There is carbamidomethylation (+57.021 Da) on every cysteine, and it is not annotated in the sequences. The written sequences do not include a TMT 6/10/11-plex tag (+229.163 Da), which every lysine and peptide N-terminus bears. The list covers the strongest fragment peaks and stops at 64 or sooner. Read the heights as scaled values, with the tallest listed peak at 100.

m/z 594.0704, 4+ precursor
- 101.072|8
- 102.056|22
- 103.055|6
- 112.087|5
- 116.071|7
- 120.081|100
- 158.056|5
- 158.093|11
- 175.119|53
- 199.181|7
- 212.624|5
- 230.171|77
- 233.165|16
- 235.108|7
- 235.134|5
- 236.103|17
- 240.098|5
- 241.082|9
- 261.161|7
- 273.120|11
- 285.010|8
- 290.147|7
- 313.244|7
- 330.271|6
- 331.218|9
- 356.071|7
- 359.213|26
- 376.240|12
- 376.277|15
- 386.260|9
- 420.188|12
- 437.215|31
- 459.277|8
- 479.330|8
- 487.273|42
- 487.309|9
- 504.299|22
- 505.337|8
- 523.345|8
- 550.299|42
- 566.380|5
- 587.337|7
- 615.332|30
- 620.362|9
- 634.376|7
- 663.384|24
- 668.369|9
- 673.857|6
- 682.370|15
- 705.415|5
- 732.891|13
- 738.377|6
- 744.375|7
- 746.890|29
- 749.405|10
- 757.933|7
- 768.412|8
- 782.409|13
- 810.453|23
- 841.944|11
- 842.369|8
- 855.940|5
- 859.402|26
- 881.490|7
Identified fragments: y1 175.119, y2 290.147, y3 437.215, y4 550.299, y5 663.384, y6 810.453, y7 881.490, y10^2 757.933, b1 359.213, b2 487.273, b3 615.332, b4 744.375, b5 859.402, b7^2 682.370, b8^2 746.890, b9^2 782.409, b10^2 855.940, y1-NH3 158.093, y2-NH3 273.120, y3-NH3 420.188, b5-NH3 842.369, b7-NH3^2 673.857, b8-NH3^2 738.377, a1 331.218, a2 459.277, a3 587.337, FL-CO internal 233.165, FL internal 261.161, KE internal 487.309, FK internal 505.337, DFK internal 620.362, FKE internal 634.376, FKEA internal 705.415, EDFK internal 749.405, imm. Q 101.072, imm. E 102.056, imm. R-NH3 112.087, imm. F 120.081, whole tag 230.171
Proposed sequence: EQQEDFKEAFLLFDR
Probability: 99%
Elemental formula: C103[13C]8H167N23[15N]2O32; Theoretical neutral mass: 2372.2418 Da; Mass error: +4.5 ppm; Explained intensity: 77%; Bonds covered: 13 of 14; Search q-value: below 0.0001; Protein match: Myosin light chain 1/3, skeletal muscle isoform (Myl1, P05977); Residues whose order the peaks leave open: F6-K7

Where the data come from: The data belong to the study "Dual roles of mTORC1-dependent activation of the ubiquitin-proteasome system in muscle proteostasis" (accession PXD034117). The origin of the sample is Mus musculus. Recorded for this sample: material: skeletal muscle. The proteins were cleaved with trypsin. Mass spectrometer used: Q Exactive HF.